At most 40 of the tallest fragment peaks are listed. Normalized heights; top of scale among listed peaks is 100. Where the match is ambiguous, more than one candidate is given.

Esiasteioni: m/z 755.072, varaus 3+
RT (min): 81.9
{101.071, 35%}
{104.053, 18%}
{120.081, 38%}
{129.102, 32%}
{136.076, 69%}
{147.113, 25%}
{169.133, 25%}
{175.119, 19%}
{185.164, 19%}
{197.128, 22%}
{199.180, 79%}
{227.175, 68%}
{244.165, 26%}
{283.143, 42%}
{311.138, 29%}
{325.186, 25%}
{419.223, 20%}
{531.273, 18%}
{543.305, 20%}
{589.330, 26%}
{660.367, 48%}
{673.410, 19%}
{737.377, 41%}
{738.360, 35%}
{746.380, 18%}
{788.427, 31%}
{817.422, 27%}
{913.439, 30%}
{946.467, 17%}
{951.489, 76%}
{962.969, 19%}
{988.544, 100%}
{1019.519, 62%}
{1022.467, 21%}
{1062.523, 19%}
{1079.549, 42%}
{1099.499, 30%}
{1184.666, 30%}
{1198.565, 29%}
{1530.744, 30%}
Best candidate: KGQVLFSIDPVQYQAAVNSAK [secure, 99%]
Formula: C102H163N27O31
Intensity explained: 51%
Bonds covered: 9 of 20
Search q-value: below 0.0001
Fragment matches: 101.071 [immonium Q] | 120.081 [immonium F] | 129.102 [y1-H2O] | 136.076 [immonium Y] | 147.113 [y1] | 169.133 [int. PV-CO] | 197.128 [int. PV] | 325.186 [int. PVQ] | 419.223 [y4] | 531.273 [y10-H2O^2] | 543.305 [b10^2] | 589.330 [y6] | 660.367 [y7] | 788.427 [y8] | 951.489 [y9] | 988.544 [b9] | 1062.523 [y10-NH3] | 1079.549 [y10] | 1184.666 [b11]

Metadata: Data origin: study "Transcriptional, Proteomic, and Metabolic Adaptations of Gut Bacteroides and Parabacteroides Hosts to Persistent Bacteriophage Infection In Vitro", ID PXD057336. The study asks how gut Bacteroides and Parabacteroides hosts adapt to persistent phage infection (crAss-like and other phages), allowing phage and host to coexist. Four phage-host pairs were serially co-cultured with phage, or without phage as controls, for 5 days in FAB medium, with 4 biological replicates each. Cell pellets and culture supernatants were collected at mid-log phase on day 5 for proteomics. Peptides were generated by digestion with trypsin. Data were collected with HCD fragmentation on Orbitrap Exploris 480.